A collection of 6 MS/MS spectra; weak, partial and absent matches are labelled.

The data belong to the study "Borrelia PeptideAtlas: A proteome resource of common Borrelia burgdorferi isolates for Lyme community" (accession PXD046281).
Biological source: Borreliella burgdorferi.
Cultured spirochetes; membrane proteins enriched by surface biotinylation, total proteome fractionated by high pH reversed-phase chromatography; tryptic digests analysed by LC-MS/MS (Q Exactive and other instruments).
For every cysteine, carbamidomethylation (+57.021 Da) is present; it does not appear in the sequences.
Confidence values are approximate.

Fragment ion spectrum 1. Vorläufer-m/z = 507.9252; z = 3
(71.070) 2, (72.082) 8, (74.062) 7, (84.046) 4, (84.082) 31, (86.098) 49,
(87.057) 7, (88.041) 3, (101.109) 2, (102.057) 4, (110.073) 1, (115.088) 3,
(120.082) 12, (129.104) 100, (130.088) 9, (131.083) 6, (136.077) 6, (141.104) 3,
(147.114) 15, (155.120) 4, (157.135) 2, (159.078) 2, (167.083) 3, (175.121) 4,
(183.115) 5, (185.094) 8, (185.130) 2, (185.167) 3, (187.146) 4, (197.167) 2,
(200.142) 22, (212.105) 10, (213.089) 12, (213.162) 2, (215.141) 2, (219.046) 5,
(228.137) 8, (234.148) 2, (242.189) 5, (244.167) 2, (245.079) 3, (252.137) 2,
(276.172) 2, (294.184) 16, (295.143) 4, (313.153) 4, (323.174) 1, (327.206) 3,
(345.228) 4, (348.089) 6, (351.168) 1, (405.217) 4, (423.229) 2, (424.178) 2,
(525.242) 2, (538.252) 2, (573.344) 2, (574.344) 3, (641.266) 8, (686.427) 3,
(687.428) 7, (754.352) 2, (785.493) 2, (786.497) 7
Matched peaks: none made
Proposed sequence: none found

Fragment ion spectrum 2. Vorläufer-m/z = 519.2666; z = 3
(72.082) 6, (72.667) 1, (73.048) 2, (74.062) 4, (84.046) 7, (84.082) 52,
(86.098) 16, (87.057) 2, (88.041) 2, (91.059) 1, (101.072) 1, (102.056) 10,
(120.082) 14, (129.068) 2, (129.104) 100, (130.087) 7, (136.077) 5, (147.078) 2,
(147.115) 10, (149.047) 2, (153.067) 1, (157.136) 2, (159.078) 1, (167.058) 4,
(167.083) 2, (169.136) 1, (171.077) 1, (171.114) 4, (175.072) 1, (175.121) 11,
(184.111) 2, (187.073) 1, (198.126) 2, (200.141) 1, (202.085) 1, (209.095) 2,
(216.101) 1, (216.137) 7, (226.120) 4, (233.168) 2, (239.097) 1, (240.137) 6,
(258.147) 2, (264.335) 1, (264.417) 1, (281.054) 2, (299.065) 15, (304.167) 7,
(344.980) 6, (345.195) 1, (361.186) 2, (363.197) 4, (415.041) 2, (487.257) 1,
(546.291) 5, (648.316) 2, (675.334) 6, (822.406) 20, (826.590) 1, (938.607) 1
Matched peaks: none made
Proposed sequence: unidentified

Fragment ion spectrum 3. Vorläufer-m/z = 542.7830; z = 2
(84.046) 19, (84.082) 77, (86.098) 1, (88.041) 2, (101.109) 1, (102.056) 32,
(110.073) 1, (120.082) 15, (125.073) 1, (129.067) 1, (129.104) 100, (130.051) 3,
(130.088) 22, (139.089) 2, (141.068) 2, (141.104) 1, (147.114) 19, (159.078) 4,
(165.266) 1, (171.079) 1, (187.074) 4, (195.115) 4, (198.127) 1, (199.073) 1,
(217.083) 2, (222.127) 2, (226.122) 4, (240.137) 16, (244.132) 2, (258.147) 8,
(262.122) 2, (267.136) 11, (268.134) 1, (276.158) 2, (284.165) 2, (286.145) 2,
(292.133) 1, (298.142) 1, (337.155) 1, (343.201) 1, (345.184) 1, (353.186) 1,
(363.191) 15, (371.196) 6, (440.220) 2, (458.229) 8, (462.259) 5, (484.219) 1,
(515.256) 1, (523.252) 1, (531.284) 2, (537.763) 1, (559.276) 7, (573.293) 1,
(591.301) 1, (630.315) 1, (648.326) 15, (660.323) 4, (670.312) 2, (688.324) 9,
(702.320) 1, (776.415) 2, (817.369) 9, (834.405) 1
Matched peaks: none made
Proposed sequence: not identified

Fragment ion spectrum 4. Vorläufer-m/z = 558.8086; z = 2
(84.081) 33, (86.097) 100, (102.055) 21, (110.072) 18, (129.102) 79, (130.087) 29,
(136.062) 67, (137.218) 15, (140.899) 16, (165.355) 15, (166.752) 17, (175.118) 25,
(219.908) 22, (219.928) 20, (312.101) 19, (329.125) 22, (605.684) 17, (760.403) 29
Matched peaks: none made
Proposed sequence: unidentified

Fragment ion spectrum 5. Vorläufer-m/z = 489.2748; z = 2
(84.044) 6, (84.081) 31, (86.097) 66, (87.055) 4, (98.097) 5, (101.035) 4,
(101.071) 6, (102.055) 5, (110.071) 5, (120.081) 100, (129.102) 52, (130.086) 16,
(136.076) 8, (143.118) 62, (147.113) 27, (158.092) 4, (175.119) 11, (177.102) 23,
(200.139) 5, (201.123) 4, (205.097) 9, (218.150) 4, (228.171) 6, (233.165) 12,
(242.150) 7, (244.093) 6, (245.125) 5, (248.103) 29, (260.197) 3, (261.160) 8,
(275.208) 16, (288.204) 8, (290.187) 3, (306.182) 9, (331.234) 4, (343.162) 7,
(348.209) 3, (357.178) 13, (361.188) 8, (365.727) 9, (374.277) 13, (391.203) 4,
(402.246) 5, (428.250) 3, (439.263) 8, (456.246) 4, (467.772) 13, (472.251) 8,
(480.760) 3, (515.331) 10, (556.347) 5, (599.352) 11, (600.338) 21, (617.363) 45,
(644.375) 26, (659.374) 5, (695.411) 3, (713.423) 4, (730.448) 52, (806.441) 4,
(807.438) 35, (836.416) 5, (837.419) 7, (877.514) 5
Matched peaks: {"147.113": "y1", "275.208": "y2", "374.277": "y3", "617.363": "y5", "730.448": "y6", "365.727": "y6(2+)", "877.514": "y7", "439.263": "y7(2+)", "129.102": "y1-18", "130.086": "y1-17", "599.352": "y5-18", "600.338": "y5-17", "713.423": "y6-17", "228.171": "int VK", "233.165": "int FL-28", "242.150": "int LQ", "244.093": "int QD", "261.160": "int FL", "343.162": "int QDV", "357.178": "int LQD", "456.246": "int LQDV", "84.044": "imm(Q-17)", "84.081": "imm(K-17)", "86.097": "imm(L/I)", "101.071": "imm(Q)", "120.081": "imm(F)"}
Proposed sequence: [+42.0106]-GFLQDVKK as its M+1 isotope
Estimated confidence: fairly confident, 90%
Runners-up: none found

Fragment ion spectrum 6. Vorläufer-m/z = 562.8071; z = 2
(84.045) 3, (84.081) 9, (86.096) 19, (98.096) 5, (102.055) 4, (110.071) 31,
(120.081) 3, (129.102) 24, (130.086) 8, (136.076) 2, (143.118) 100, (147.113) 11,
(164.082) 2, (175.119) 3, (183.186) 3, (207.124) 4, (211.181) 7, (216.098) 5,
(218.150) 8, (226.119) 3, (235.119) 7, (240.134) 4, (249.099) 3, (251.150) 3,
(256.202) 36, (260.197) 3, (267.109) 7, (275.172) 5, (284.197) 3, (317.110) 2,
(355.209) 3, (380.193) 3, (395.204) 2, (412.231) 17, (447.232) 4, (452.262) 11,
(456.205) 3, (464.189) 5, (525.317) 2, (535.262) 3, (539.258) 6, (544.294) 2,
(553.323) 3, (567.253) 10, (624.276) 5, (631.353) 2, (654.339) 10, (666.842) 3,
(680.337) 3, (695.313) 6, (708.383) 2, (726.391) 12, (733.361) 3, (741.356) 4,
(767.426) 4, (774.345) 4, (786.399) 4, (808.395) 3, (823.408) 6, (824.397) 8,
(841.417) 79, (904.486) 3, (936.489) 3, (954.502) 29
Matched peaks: {"147.113": "y1", "841.417": "y7", "954.502": "y8", "284.197": "b2", "129.102": "y1-18", "130.086": "y1-17", "544.294": "y5-98", "624.276": "y5-18", "823.408": "y7-18", "824.397": "y7-17", "936.489": "y8-18", "143.118": "a1", "256.202": "a2", "84.081": "imm(K-17)", "86.096": "imm(L/I)"}
Proposed sequence: [+42.0106]-KIAKINST[+79.9663]K
Estimated confidence: leaning, 80%
Runners-up: [+42.0106]-KIAKINS[+79.9663]TK [doubtful, 15%]